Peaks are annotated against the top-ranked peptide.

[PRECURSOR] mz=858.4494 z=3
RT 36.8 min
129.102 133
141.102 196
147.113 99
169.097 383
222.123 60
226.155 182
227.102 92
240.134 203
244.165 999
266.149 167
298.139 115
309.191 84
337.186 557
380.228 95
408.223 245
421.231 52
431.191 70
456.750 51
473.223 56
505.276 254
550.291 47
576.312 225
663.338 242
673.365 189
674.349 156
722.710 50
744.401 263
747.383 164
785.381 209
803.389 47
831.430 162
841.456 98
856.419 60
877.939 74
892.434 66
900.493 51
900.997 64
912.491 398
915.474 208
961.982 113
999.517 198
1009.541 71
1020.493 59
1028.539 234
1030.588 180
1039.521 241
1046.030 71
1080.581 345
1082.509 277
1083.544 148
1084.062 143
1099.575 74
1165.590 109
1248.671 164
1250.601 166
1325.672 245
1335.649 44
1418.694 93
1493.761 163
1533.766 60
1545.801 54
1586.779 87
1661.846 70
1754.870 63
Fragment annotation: 129.102 [y1-H2O+]; 141.102 [a2+]; 147.113 [y1+]; 169.097 [b2+]; 222.123 [b3-H2O+]; 226.155 [y2-H2O+]; 227.102 [internal-PE]; 240.134 [b3+]; 244.165 [y2+]; 266.149 [internal-PAP]; 298.139 [internal-APE]; 309.191 [a4+]; 337.186 [b4+]; 380.228 [a5+]; 408.223 [b5+]; 431.191 [internal-PAFD]; 505.276 [b6+]; 550.291 [y10++]; 576.312 [b7+]; 663.338 [y12++]; 673.365 [b8+]; 674.349 [y6+]; 744.401 [b9+]; 747.383 [y14++]; 785.381 [y7-H2O+]; 803.389 [y7+]; 831.430 [y16++]; 841.456 [b10+]; 912.491 [b11+]; 915.474 [y18++]; 999.517 [y20++]; 1009.541 [b12+]; 1028.539 [y9+]; 1080.581 [b13+]; 1099.575 [y10+]; 1165.590 [b25++]; 1248.671 [b15+]; 1325.672 [y12+]; 1493.761 [y14+]; 1545.801 [b18+]; 1661.846 [y16+]
Call: PAAPAPAPAPAPAPAPEAPKEPAFDPK - favoured, 65%; APAPAPAPAPAPAPAPEAPKEPAFDPK - outside chance, 10%

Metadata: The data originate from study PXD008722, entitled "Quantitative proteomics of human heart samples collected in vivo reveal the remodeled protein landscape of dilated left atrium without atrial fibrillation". In terms of species, the sample is from Homo sapiens. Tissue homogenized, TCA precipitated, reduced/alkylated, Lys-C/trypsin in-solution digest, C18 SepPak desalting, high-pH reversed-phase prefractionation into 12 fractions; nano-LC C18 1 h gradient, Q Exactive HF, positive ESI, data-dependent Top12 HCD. Sample conditions: material: right atrium biopsy; clinical group: mitral valve regurgitation; fraction: 3. Proteolysis: trypsin. The data were collected using HCD fragmentation.